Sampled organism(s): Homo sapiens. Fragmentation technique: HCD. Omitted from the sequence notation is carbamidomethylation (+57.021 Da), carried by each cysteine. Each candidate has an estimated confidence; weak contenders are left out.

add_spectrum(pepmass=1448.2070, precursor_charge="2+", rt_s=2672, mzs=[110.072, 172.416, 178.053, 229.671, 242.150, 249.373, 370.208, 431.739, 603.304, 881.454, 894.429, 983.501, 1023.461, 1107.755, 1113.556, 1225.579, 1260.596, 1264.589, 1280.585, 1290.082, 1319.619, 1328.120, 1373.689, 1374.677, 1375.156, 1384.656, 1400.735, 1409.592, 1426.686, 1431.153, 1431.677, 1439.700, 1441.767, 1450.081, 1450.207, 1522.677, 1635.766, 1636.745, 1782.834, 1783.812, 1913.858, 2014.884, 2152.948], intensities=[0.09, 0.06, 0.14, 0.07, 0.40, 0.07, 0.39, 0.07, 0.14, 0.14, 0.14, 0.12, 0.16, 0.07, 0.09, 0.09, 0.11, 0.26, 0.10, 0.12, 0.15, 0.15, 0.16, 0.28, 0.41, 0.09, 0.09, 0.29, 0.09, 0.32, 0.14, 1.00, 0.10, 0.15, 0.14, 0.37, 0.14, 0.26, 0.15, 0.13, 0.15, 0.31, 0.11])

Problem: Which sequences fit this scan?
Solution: LQQLFNHTMFILEQEEYQREGIE
Reliability: 0.99

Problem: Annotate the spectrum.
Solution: imm(H) (110.072), b2 (242.150), b3 (370.208), y5 (603.304), b7 (881.454), y7 (894.429), y8 (1023.461), b9 (1113.556), b10 (1260.596), y10 (1280.585), b11 (1373.689), b22²⁺ (1374.677), y11 (1409.592), p-NH3²⁺ (1439.700), y12 (1522.677), y13 (1635.766), y14 (1782.834), y15 (1913.858), y16 (2014.884)